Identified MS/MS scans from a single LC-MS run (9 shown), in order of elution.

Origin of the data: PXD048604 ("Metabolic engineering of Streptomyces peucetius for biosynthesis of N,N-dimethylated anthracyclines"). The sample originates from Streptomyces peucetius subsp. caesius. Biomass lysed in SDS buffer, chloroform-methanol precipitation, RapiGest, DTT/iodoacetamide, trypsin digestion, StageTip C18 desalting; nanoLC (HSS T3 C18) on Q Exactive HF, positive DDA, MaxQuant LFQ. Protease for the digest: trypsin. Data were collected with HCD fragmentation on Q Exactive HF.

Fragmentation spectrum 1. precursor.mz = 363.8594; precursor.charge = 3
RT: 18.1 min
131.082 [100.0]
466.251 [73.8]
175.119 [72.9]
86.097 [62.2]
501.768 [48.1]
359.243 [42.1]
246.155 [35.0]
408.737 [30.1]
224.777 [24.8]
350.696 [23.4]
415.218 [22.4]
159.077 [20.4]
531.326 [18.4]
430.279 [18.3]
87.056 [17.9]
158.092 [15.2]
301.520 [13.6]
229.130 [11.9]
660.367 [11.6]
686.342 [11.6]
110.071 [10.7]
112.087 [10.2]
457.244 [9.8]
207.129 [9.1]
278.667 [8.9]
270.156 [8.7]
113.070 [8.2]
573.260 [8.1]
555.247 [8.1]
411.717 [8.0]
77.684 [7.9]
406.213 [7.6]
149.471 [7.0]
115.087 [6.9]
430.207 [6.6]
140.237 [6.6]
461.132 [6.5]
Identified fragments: 175.12 y1 | 246.16 y2 | 359.24 y3 | 430.28 y4 | 531.33 y5 | 660.37 y6 | 408.74 y7++ | 466.25 y8++ | 501.77 y9++ | 159.08 b2 | 430.21 b4 | 158.09 y1-NH3 | 229.13 y2-NH3 | 207.13 y4-NH3++ | 457.24 y8-H2O++ | 131.08 a2 | 415.22 internal ETAL | 86.10 imm L/I | 112.09 imm R-NH3
Shortlist: {"SADRETALAR": "firm"}
Precursor error: -1.0 ppm
Explained intensity: 76%
Cleavages seen: 9 of 9
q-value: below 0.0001
Species: Streptomyces peucetius
Stretches of unproven order: none

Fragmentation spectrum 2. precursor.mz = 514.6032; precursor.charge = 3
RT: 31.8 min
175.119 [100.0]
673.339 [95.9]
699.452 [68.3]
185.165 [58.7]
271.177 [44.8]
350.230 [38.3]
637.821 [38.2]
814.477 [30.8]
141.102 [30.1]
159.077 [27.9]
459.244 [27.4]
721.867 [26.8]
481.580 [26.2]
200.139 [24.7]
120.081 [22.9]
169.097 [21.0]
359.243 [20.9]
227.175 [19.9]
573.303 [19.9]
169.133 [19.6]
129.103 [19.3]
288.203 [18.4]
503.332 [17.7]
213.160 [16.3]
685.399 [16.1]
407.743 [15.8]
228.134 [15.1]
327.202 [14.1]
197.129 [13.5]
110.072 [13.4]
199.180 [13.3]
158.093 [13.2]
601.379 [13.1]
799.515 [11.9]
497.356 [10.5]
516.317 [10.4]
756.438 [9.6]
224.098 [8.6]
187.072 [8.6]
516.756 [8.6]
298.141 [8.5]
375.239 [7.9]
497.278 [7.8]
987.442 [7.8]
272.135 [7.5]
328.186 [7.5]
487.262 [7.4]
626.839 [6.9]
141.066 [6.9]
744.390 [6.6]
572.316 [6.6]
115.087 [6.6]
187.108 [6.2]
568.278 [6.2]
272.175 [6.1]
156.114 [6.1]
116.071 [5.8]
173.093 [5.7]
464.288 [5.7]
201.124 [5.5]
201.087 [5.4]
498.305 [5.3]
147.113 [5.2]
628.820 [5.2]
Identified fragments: 175.12 y1 | 288.20 y2 | 359.24 y3 | 459.24 y8++ | 516.76 y9++ | 573.30 y10++ | 637.82 y11++ | 673.34 y12++ | 721.87 y13++ | 481.58 y13+++ | 197.13 b2 | 158.09 y1-NH3 | 271.18 y2-NH3 | 628.82 y11-H2O++ | 169.13 a2 | 298.14 internal PAE
Shortlist: {"VPAELDAERSDALR": "firm"}
Precursor error: +2.1 ppm
Explained intensity: 41%
Cleavages seen: 9 of 13
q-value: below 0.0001
Species: Streptomyces peucetius
Stretches of unproven order: A7-D11

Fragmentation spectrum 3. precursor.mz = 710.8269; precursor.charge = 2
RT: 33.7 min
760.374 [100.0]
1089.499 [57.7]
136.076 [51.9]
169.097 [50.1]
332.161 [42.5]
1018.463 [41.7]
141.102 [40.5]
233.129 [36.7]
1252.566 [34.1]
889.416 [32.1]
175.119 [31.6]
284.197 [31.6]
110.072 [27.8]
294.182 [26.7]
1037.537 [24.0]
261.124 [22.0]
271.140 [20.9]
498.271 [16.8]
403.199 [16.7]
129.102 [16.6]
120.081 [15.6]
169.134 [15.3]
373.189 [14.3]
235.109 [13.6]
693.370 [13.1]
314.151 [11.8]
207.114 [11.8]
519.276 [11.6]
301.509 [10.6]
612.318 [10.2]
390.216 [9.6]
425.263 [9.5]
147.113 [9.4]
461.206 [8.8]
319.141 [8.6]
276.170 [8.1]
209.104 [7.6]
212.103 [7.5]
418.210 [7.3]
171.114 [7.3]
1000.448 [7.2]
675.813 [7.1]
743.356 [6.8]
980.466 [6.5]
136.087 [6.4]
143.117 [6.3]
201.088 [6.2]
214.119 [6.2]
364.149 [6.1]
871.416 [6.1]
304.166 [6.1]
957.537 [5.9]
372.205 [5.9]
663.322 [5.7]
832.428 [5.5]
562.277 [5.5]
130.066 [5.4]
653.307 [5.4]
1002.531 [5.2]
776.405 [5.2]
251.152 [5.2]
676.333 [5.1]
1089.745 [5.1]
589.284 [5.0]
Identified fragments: 175.12 y1 | 562.28 y4 | 663.32 y5 | 760.37 y6 | 889.42 y7 | 1018.46 y8 | 1089.50 y9 | 1252.57 y10 | 169.10 b2 | 332.16 b3 | 403.20 b4 | 743.36 y6-NH3 | 871.42 y7-H2O | 1000.45 y8-H2O | 314.15 b3-H2O | 141.10 a2 | 304.17 a3 | 201.09 internal AE | 207.11 internal YA-CO | 233.13 internal PY-CO | 235.11 internal YA | 261.12 internal PY | 364.15 internal YAE | 461.21 internal PYAE | 136.08 imm Y
Shortlist: {"APYAEEPTNWSR": "firm"}
Precursor error: -1.9 ppm
Explained intensity: 61%
Cleavages seen: 8 of 11
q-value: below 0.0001
Species: Streptomyces peucetius
Stretches of unproven order: A1-P2, N9-S11

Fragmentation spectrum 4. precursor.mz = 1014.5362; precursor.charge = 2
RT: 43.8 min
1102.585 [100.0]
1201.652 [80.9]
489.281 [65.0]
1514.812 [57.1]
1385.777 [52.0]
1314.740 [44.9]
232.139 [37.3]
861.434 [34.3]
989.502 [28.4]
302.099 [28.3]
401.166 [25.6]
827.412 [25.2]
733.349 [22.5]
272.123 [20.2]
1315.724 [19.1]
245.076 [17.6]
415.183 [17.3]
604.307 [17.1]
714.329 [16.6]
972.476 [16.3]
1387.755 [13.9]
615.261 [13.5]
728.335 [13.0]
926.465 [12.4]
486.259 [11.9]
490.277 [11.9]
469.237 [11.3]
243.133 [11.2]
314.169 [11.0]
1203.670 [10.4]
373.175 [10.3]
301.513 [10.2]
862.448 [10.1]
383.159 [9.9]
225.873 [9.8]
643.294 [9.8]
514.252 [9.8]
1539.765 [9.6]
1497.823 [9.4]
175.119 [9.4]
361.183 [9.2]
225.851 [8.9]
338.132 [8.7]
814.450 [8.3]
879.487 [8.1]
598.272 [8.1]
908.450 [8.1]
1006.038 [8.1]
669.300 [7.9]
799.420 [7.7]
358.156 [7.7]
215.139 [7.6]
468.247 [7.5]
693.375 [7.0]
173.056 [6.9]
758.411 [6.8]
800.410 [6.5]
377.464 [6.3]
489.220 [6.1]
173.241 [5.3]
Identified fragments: 175.12 y1 | 232.14 y2 | 361.18 y3 | 489.28 y4 | 604.31 y5 | 733.35 y6 | 861.43 y7 | 989.50 y8 | 1102.59 y9 | 1201.65 y10 | 1314.74 y11 | 1385.78 y12 | 1514.81 y13 | 814.45 y14++ | 272.12 b3 | 401.17 b4 | 514.25 b5 | 643.29 b6 | 714.33 b7 | 827.41 b8 | 1539.77 b14 | 972.48 y8-NH3 | 383.16 b4-H2O | 486.26 a5 | 799.42 a8 | 173.06 internal GD | 215.14 internal EI-CO | 243.13 internal EI | 245.08 internal DE | 302.10 internal GDE | 314.17 internal IEA | 415.18 internal GDEI
Shortlist: {"VGDEIEALVLQKEDKEGR": "firm"}
Precursor error: +2.1 ppm
Explained intensity: 76%
Cleavages seen: 15 of 17
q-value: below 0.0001
Species: Streptomyces peucetius
Stretches of unproven order: V1-D3

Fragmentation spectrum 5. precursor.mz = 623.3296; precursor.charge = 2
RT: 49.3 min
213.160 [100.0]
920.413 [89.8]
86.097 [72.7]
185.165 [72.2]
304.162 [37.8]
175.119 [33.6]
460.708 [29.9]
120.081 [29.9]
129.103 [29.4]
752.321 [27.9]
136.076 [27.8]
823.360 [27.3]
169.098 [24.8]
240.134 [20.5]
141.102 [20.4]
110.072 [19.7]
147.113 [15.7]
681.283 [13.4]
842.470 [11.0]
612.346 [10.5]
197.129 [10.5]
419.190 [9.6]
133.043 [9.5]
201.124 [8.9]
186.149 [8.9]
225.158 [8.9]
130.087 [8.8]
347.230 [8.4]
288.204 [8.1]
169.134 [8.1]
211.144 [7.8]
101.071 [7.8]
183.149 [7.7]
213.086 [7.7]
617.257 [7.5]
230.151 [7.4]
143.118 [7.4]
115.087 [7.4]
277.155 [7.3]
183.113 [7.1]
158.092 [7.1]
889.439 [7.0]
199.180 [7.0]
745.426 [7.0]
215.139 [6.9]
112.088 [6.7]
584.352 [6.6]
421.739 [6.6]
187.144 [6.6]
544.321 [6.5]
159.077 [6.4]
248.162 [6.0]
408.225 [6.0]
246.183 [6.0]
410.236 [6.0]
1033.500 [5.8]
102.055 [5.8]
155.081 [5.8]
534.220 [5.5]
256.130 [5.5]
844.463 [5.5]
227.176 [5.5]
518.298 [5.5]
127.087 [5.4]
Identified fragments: 175.12 y1 | 304.16 y2 | 419.19 y3 | 534.22 y4 | 681.28 y5 | 752.32 y6 | 823.36 y7 | 920.41 y8 | 460.71 y8++ | 1033.50 y9 | 213.16 b2 | 158.09 y1-NH3 | 185.17 a2 | 141.10 internal PA-CO | 169.10 internal PA | 183.15 internal LP-CO | 199.18 internal LL-CO | 211.14 internal LP | 227.18 internal LL | 240.13 internal PAA | 617.26 internal PAAFDD | 86.10 imm L/I | 102.06 imm E | 112.09 imm R-NH3 | 120.08 imm F
Shortlist: {"VLLPAAFDDER": "firm"}
Precursor error: +3.6 ppm
Explained intensity: 66%
Cleavages seen: 9 of 10
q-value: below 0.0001
Species: Streptomyces peucetius
Stretches of unproven order: V1-L2

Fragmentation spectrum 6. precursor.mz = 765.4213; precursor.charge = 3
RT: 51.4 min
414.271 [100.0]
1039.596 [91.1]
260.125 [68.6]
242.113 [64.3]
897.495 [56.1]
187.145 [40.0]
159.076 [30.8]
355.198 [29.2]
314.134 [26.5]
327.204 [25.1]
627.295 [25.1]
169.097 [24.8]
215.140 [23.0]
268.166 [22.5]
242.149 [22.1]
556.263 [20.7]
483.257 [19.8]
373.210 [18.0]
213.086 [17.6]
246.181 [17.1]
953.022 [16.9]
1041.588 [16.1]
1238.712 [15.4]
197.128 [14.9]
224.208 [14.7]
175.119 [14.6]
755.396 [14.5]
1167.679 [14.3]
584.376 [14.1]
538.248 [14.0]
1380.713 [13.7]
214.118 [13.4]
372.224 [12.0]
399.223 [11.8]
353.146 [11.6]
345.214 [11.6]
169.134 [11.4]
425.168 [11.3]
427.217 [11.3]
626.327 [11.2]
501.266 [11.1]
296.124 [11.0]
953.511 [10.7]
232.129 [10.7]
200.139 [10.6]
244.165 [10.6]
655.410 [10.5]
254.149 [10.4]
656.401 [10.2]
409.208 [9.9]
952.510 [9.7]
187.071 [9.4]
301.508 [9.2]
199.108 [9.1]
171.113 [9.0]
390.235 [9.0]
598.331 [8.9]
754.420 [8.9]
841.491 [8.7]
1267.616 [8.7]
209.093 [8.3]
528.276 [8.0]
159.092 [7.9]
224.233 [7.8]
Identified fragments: 246.18 y2 | 414.27 y4 | 584.38 y6 | 655.41 y7 | 841.49 y8 | 1039.60 y10 | 1167.68 y11 | 1238.71 y12 | 897.50 y17++ | 159.08 b2 | 260.13 b3 | 373.21 b4 | 501.27 b5 | 952.51 y18-H2O++ | 953.02 y18-NH3++ | 242.11 b3-H2O | 355.20 b4-H2O | 483.26 b5-H2O | 232.13 a3 | 345.21 a4 | 169.10 internal PA | 171.11 internal GL | 187.15 internal TL-CO | 197.13 internal TL-H2O | 199.11 internal PT | 200.14 internal AK | 213.09 internal PD | 215.14 internal TL | 242.15 internal LQ | 268.17 internal GLP | 296.12 internal PDT-H2O | 314.13 internal PDT | 327.20 internal KPT | 427.22 internal PDTL | 556.26 internal PDTLE | 626.33 internal PTWAGL | 627.30 internal PDTLEA | 159.09 imm W
Shortlist: {"TGTLQPDTLEAKPTWAGLPAVK": "firm"}
Precursor error: +4.5 ppm
Explained intensity: 77%
Cleavages seen: 12 of 21
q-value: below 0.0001
Stretches of unproven order: T1-G2, P6-E10, P13-T14, G17-L18, P19-A20, V21-K22

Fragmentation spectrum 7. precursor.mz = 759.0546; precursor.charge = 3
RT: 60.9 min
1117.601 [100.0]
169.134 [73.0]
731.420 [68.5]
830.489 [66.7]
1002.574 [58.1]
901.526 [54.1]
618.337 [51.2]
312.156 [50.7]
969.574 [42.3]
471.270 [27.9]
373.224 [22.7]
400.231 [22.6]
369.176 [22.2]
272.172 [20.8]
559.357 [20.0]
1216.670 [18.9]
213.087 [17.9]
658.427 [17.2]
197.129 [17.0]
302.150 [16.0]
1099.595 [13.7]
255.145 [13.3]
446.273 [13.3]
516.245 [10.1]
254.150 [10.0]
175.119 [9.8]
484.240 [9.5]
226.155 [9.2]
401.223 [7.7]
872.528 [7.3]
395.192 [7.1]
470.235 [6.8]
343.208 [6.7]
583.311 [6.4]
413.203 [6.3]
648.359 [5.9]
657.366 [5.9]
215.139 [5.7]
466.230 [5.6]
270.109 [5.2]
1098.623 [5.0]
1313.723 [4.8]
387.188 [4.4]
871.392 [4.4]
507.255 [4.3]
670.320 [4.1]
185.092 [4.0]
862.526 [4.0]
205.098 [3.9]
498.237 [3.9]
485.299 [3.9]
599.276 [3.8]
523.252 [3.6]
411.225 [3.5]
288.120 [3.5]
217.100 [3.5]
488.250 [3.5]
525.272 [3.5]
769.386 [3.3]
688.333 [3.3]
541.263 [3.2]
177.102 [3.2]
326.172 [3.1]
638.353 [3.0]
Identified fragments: 175.12 y1 | 446.27 y4 | 559.36 y5 | 658.43 y6 | 872.53 y8 | 969.57 y9 | 1098.62 y10 | 525.27 b5-H2O | 638.35 b6-H2O | 215.14 a2
Shortlist: {"ELAQTIADDGYEPDVVLSIAR": "good"}
Precursor error: +1.8 ppm
Explained intensity: 12%
Cleavages seen: 7 of 20
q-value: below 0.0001
Species: Streptomyces peucetius
Stretches of unproven order: E1-Y11, D14-V15, S18-A20

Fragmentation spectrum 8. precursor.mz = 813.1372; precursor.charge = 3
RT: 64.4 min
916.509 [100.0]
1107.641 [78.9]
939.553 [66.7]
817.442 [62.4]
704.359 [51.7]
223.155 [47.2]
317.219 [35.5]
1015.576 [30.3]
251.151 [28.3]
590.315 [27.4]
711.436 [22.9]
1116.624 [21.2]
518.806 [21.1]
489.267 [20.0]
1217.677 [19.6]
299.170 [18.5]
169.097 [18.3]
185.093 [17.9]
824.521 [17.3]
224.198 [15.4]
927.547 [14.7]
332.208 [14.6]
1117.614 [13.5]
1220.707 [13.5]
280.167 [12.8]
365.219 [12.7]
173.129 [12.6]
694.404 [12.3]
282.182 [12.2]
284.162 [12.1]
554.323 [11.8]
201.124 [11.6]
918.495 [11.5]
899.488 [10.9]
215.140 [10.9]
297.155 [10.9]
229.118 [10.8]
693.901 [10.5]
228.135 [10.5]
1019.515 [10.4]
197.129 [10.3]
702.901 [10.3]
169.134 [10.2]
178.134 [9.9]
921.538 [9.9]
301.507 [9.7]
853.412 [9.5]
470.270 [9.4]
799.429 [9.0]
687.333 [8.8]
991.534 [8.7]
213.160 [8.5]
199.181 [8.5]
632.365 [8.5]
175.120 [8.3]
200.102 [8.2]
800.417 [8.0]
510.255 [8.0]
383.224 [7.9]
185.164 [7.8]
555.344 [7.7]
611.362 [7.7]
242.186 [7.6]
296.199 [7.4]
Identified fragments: 317.22 y3 | 489.27 y5 | 590.32 y6 | 704.36 y7 | 817.44 y8 | 916.51 y9 | 1015.58 y10 | 1116.62 y11 | 1217.68 y12 | 242.19 b2 | 555.34 b5 | 711.44 b7 | 824.52 b8 | 939.55 b9 | 518.81 b10++ | 1107.64 b11 | 554.32 b11++ | 687.33 y7-NH3 | 799.43 y8-H2O | 800.42 y8-NH3 | 899.49 y9-NH3 | 169.13 b3-H2O++ | 921.54 b9-H2O | 702.90 b14-H2O++ | 169.10 internal PA | 173.13 internal TV-CO | 185.16 internal VL-CO | 197.13 internal LT-H2O | 201.12 internal TV | 213.16 internal VL | 215.14 internal LT | 228.14 internal LN | 229.12 internal LD | 282.18 internal PAL
Shortlist: {"KLIEAGVLDPALTTVVLNTGDGLK": "firm"}
Precursor error: +2.4 ppm
Explained intensity: 67%
Cleavages seen: 16 of 23
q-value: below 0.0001
Stretches of unproven order: K1-L2, I3-A5, G6-V7, G20-D21, G22-K24

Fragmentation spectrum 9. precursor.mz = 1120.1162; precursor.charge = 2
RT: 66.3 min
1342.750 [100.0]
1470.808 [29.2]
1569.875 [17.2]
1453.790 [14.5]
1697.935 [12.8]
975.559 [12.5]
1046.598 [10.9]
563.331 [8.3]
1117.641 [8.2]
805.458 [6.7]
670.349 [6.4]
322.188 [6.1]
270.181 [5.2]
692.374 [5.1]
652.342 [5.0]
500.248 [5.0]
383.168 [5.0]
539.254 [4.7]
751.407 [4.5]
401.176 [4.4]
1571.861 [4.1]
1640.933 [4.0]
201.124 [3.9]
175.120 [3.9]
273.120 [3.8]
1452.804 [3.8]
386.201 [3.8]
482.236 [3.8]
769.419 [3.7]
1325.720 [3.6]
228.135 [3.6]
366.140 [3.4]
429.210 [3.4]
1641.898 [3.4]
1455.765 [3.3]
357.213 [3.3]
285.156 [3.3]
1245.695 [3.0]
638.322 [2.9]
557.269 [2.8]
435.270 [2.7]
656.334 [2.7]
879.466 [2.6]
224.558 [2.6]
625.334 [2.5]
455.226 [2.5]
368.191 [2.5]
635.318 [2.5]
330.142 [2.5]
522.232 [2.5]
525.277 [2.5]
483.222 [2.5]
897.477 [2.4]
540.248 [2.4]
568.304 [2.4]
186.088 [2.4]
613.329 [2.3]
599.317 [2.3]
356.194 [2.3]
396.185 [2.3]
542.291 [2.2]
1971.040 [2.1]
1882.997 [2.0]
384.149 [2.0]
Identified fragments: 175.12 y1 | 322.19 y2 | 435.27 y3 | 563.33 y4 | 692.37 y5 | 805.46 y6 | 975.56 y8 | 1046.60 y9 | 1117.64 y10 | 1245.70 y11 | 1342.75 y12 | 1470.81 y13 | 1569.88 y14 | 1640.93 y15 | 1697.94 y16 | 1883.00 y18 | 270.18 b3 | 357.21 b4 | 542.29 b6 | 599.32 b7 | 670.35 b8 | 769.42 b9 | 897.48 b10 | 1325.72 y12-NH3 | 1452.80 y13-H2O | 1453.79 y13-NH3 | 652.34 b8-H2O | 751.41 b9-H2O | 879.47 b10-H2O | 186.09 internal GQ | 201.12 internal IS | 228.14 internal VQ | 273.12 internal SGQ | 330.14 internal SGQG | 356.19 internal QGAV | 368.19 internal PQAA | 386.20 internal ISGQ
Shortlist: {"GVISGQGAVQPQAAGLLEQIFR": "firm"}
Precursor error: +2.6 ppm
Explained intensity: 79%
Cleavages seen: 17 of 21
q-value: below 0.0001
Species: Streptomyces peucetius
Stretches of unproven order: G1-I3, G5-Q6, G15-L16